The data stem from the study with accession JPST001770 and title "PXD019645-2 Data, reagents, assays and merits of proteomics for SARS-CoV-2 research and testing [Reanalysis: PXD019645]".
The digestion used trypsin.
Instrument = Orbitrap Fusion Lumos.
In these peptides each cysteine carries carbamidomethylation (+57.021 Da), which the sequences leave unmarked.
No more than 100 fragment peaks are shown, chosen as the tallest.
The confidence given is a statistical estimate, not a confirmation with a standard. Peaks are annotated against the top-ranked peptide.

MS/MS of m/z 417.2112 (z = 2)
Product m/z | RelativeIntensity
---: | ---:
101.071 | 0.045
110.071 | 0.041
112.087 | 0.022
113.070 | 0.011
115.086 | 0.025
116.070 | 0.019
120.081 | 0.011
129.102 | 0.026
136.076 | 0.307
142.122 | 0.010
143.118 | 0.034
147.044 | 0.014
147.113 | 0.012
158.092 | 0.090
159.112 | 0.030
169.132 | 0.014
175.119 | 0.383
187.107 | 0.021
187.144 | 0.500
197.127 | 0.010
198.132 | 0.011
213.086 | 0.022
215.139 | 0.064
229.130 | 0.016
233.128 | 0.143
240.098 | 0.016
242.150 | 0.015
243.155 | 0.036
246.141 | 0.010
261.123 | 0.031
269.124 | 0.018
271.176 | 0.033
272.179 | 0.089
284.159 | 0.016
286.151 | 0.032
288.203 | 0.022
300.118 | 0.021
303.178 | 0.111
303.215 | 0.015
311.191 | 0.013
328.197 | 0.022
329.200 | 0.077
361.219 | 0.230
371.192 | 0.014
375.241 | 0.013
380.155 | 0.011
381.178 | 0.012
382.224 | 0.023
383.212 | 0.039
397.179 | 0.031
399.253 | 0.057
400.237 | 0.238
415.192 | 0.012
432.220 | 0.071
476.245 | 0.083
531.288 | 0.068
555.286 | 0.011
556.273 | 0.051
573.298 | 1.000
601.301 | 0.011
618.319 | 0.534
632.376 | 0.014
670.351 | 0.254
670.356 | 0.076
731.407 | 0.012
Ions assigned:
* 175.119 = y_1
* 361.219 = y_3
* 476.245 = y_4
* 573.298 = y_5
* 670.351 = y_6
* 261.123 = b_2
* 158.092 = y_1-NH3
* 555.286 = y_5-H2O
* 556.273 = y_5-NH3
* 233.128 = a_2
* 159.112 = int SV-CO
* 187.107 = int SV
* 213.086 = int PD
* 300.118 = int PDS
* 112.087 = imm R-NH3
* 136.076 = imm Y
Top candidate: YPPDSVR [0.98]
Monoisotopic mass: 832.4079 Da; Share of listed intensity explained: 51%; Bonds covered: 5 of 6; Order not shown by the fragments: S5-V6